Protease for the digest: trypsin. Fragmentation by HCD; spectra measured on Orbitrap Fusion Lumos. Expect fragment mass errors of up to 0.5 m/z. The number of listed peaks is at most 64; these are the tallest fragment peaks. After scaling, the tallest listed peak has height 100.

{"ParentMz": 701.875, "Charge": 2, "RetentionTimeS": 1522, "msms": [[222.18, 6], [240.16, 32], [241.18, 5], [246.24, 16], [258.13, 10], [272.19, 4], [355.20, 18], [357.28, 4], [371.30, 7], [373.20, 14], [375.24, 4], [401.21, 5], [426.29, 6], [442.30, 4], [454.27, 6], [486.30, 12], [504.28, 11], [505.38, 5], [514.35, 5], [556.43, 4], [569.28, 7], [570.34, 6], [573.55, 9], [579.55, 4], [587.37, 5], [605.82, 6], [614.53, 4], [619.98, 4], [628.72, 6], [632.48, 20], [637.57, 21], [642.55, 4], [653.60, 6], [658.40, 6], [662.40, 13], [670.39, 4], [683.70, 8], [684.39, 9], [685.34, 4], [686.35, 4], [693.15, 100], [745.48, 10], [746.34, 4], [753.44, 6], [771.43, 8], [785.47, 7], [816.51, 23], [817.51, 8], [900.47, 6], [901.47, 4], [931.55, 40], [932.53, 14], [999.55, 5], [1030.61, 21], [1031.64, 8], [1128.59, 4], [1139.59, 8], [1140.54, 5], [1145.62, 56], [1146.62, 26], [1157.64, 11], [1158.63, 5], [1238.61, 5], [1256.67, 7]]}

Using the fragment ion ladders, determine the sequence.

Converting the precursor at m/z 701.875 (2+) to neutral mass gives 1401.735 Da.

Beginning at water plus a proton (19.018), read the y ions from the C-terminus:
y2 246.24: +227.22 = a gap (could be A + R, or K/Q + V, or L/I + N, in either order)
y3 375.24: +129.00 = E
y4 504.28: +129.04 = E
y5 632.48: +128.20 = K/Q
y6 745.48: +113.00 = L/I
y7 816.51: +71.03 = A
y8 931.55: +115.04 = D
y9 1030.61: +99.06 = V
y10 1145.62: +115.01 = D
From the last y ion to the whole peptide (MH+): 257.12 = a gap (could be A + W, or E + K/Q, or R + T, in either order)

For the b series, read from the N-terminus and start from a proton (1.007):
b2 258.13: +257.12 = a gap (could be A + W, or E + K/Q, or R + T, in either order)
b3 373.20: +115.07 = D
b5 587.37: +214.17 = a gap (could be D + V, or L/I + T, in either order)
b6 658.40: +71.03 = A
b7 771.43: +113.03 = L/I
b ion 1157.64: +386.21 = a stretch that the mass alone does not identify
What remains between the final b ion and the whole peptide (MH+, less water)? 227.09 = a gap (could be A + R, or K/Q + V, or L/I + N, in either order)

Putting the steps together: (257.12 Da)DVDAL(K/Q)EE(227.22 Da). This is not a full sequence. Mass does not tell L from I, so L stands for either.

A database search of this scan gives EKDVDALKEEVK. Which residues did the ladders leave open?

Gap 257.12 -> EK (257.138)
Gap 227.22 -> VK (227.163)
Whole peptide: calculated 1401.735 Da, measured 1401.735.

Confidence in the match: 99%
Assigned peaks: 240.16 = b2-H2O | 246.24 = y2 | 258.13 = b2 | 355.20 = b3-H2O | 357.28 = y3-H2O | 373.20 = b3 | 375.24 = y3 | 454.27 = b4-H2O | 486.30 = y4-H2O | 504.28 = y4 | 569.28 = b5-H2O | 573.55 = y10(2+) | 587.37 = b5 | 632.48 = y5 | 637.57 = y11(2+) | 658.40 = b6 | 693.15 = prec-H2O(2+) | 745.48 = y6 | 746.34 = y6 13C | 753.44 = b7-H2O | 771.43 = b7 | 816.51 = y7 | 817.51 = y7 13C | 931.55 = y8 | 932.53 = y8 13C | 1030.61 = y9 | 1031.64 = y9 13C | 1128.59 = y10-NH3 | 1139.59 = b10-H2O | 1145.62 = y10 | 1146.62 = y10 13C | 1157.64 = b10 | 1158.63 = b10 13C | 1238.61 = b11-H2O